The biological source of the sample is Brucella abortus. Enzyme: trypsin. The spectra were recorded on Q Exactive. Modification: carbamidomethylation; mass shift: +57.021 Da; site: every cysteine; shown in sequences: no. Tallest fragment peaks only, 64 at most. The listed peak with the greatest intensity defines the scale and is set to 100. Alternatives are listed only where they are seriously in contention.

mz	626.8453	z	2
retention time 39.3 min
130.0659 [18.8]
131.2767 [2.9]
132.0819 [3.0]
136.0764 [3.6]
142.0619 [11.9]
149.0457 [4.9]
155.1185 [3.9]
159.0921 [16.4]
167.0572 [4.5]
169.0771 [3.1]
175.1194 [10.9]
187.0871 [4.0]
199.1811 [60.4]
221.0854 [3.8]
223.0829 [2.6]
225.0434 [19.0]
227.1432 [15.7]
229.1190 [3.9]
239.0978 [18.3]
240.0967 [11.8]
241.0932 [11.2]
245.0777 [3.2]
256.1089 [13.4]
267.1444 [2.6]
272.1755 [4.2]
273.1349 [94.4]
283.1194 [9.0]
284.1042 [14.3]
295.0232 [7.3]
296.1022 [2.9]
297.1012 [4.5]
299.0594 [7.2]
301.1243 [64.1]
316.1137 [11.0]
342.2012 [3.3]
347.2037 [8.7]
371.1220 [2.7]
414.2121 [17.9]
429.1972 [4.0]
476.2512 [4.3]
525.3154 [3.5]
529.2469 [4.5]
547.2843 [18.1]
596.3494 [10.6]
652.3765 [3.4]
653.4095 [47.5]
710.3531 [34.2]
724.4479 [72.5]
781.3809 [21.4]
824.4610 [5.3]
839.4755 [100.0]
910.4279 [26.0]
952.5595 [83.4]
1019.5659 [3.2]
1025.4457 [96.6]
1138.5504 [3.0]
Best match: NWIDAPVRPGK
Match probability: 0.90
Modifications: none
Error: +2.9 ppm
Share of listed intensity explained: 44%
Cleavages seen: 4 of 10
Protein match: PepF, oligoendopeptidase F (pepF, Q57A02)
Location: 369-379
Organism: Brucella abortus
Peak annotations: imm W = 159.0921, internal-ID = 229.1190, a2 = 273.1349, b2-H2O = 283.1194, b2-NH3 = 284.1042, b3 = 414.2121, b4 = 529.2469, y6 = 653.4095, y7 = 724.4479, y8 = 839.4755, y9 = 952.5595
Probable co-eluting peptide: LIDEAYAEATR, charge 2, m/z 626.32; its peaks: y1 = 175.1194, b3 = 342.2012, y3 = 347.2037, y5 = 547.2843, y6 = 710.3531, y7 = 781.3809, y8 = 910.4279